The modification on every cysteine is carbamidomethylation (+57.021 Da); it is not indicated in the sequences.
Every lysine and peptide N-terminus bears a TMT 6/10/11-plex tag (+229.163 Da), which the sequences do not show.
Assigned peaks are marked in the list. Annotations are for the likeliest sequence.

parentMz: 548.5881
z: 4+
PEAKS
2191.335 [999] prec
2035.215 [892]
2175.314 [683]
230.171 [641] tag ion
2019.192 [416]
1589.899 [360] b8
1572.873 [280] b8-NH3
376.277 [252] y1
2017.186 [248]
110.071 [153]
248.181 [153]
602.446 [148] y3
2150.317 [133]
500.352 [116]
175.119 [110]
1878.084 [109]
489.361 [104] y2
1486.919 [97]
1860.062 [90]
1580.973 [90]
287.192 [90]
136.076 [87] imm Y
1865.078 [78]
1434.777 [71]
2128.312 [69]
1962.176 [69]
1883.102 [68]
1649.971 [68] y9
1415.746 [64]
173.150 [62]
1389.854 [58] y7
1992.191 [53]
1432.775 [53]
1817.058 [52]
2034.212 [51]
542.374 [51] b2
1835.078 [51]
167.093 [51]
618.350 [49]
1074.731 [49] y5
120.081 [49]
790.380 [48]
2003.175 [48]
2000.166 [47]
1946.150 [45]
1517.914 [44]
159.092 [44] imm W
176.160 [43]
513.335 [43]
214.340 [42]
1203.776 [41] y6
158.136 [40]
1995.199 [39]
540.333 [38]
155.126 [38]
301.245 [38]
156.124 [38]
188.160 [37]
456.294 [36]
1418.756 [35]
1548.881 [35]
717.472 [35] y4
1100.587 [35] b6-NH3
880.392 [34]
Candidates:
  RRPYWEKDIIK, probability 0.99
Monoisotopic mass: 2190.3246 Da | Error: -0.6 ppm | Share of listed intensity explained: 39% | Source protein: Large ribosomal subunit protein uL30m (MRPL30, Q8TCC3) | Species: Homo sapiens

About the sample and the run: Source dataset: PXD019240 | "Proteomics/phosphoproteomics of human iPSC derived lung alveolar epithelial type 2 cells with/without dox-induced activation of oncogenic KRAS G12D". Organism of origin: Homo sapiens. Enzyme used for proteolysis: trypsin. Mass spectrometer: Q Exactive HF-X. The software merged each recognised isotope cluster into one peak at charge 1.